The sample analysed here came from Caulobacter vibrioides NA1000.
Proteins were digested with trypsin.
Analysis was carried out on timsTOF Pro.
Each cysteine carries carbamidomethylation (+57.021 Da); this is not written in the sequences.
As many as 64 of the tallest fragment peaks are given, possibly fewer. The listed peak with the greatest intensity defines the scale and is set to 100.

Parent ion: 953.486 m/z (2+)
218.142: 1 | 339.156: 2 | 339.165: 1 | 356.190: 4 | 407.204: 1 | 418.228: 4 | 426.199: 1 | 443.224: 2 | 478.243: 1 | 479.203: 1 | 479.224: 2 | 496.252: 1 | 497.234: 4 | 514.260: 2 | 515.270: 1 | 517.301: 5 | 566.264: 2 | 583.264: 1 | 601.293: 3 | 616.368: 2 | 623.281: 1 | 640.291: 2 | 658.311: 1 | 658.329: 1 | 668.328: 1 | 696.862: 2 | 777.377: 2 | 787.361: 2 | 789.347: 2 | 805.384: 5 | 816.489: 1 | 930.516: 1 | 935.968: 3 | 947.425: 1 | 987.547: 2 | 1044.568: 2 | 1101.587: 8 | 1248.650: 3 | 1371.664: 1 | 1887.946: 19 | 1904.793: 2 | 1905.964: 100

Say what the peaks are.
m/z 339.165: b(3)-NH3
m/z 356.190: b(3)
m/z 418.228: y(4)
m/z 426.199: b(4)-NH3
m/z 443.224: b(4)
m/z 496.252: b(5)-H2O
m/z 497.234: b(5)-NH3
m/z 514.260: b(5)
m/z 517.301: y(5)
m/z 601.293: b(6)
m/z 616.368: y(6)
m/z 658.311: b(7)
m/z 696.862: y(16)++
m/z 787.361: b(8)-H2O
m/z 805.384: b(8)
m/z 816.489: y(8)
m/z 930.516: y(10)
m/z 987.547: y(11)
m/z 1044.568: y(12)
m/z 1101.587: y(13)
m/z 1248.650: y(14)
m/z 1371.664: b(16)-H2O
m/z 1905.964: prec

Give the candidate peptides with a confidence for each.
1. QNISASGFGGGGGLSVVEAAK (prob. 0.99)

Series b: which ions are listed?
b3, b4, b5, b6, b7 and b8.